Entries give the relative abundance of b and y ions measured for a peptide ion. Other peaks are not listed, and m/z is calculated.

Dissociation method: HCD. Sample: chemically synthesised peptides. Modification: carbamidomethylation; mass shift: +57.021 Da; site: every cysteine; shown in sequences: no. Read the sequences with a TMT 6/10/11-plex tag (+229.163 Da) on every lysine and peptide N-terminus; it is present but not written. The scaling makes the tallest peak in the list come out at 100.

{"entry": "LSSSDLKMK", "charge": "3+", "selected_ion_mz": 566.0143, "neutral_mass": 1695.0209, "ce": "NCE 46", "peak_mz": [343.254,376.276,430.286,489.333,507.316,517.318,595.363,604.350,677.394,719.377,832.461,864.574], "height": [46,47,26,33,49,19,7,9,7,100,22,5], "annotation": ["b1","y1","b2","y4 2+","y2","b3","b7 2+","b4","y8 2+","b5","b6","y3"]}

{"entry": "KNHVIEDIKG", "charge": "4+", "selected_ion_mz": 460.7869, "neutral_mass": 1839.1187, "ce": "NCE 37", "peak_mz": [280.181,294.218,313.204,350.899,351.239,419.769,433.297,469.303,525.845,546.381,590.366,647.880,661.408,701.471,790.451,903.535], "height": [7,2,3,1,16,100,31,26,4,8,3,12,6,1,6,1], "annotation": ["b3 3+","b1 2+","b4 3+","b5 3+","b2 2+","b3 2+","y2","b4 2+","b5 2+","y3","b6 2+","b7 2+","y4","b2","y5","y6"]}

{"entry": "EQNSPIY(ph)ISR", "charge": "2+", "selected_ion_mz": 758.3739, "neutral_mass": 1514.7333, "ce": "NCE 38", "peak_mz": [175.119,262.151,359.213,375.235,487.271,601.314,618.265,688.346,731.349,785.399,828.402,898.483,915.434,1029.476,1141.513,1254.597], "height": [100,41,93,18,44,50,11,83,4,3,35,41,21,13,36,5], "annotation": ["y1","y2","b1","y3","b2","b3","y4","b4","y5","b5","y6","b6","y7","y8","b7","b8"]}

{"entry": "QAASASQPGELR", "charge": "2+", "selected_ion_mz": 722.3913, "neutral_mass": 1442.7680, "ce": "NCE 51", "peak_mz": [175.119,288.203,358.229,417.246,429.266,474.267,500.303,571.320,587.335,658.372,699.378,745.404,786.410,857.448,873.463,944.480,1015.517,1086.554], "height": [95,63,100,3,61,3,53,25,55,28,2,14,3,3,4,2,2,3], "annotation": ["y1","y2","b1","y3","b2","y4","b3","y5","b4","b5","y6","b6","y7","y8","b7","y9","y10","y11"]}

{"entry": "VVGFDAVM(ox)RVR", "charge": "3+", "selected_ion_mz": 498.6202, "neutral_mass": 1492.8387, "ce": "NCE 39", "peak_mz": [175.119,215.648,274.187,329.239,374.218,428.307,430.288,485.328,577.324,583.311,610.837,632.397,660.371,747.429,818.461,917.529], "height": [44,6,12,46,40,29,4,62,4,4,4,23,4,100,29,2], "annotation": ["y1","y3 2+","y2","b1","y6 2+","b2","y3","b3","y4","y10 2+","b9 2+","b4","b10 2+","y6","b6","b7"]}

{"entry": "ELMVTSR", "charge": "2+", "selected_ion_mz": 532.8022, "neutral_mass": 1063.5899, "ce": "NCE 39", "peak_mz": [175.119,262.151,359.213,363.199,462.267,472.297,593.308,603.337,702.406,706.392,803.453], "height": [100,7,48,7,7,48,15,81,41,33,19], "annotation": ["y1","y2","b1","y3","y4","b2","y5","b3","b4","y6","b5"]}

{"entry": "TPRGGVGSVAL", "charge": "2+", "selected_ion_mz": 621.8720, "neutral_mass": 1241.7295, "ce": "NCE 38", "peak_mz": [132.102,203.139,302.207,331.218,349.711,399.245,427.756,456.767,471.272,520.806,556.325,584.372,797.483,854.505,912.526,941.537,1040.605,1111.642], "height": [35,54,2,30,3,4,8,4,81,96,100,4,2,4,25,16,11,5], "annotation": ["y1","y2","y3","b1","b5 2+","b6 2+","b7 2+","y10 2+","b8 2+","b9 2+","b10 2+","b3","b6","b7","y10","b8","b9","b10"]}

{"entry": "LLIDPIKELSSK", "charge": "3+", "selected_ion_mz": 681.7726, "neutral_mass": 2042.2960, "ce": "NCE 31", "peak_mz": [343.254,376.276,456.338,463.308,550.340,569.422,575.366,626.426,663.424,680.434,684.449,690.947,737.948,747.489,791.005,792.466,794.490,851.032], "height": [7,2,5,2,4,3,4,4,5,100,43,5,5,3,2,3,5,8], "annotation": ["b1","y1","b2","y2","y3","b3","y6 2+","b7 2+","y4","y8 2+","b4","b8 2+","y9 2+","b9 2+","b10 2+","y5","y10 2+","y11 2+"]}